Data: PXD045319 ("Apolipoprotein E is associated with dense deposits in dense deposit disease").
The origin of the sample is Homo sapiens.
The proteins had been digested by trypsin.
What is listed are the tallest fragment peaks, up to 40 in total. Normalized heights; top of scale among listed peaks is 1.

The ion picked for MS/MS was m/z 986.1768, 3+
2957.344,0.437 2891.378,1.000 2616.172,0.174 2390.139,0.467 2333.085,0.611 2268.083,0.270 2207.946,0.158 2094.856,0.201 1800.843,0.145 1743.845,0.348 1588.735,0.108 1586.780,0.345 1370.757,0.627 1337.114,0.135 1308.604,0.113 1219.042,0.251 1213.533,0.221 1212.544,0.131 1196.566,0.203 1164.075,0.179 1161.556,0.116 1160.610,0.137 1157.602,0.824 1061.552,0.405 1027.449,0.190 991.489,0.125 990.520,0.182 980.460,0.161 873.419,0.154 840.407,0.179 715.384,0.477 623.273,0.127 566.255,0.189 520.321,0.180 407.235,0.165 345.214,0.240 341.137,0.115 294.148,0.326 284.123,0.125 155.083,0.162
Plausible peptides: {"SVLRPSQFGGQPC[Carbamidomethyl]TAPLVAFQPC[Propionamide]IPSK": 0.35, "anything else": 0.65}
Observed mass: 2955.509 Da
Peak labels: 715.384: y6, 990.520: y8, 1061.552: y9, 1157.602: b11, 1160.610: y10, 1370.757: y12, 1586.780: b15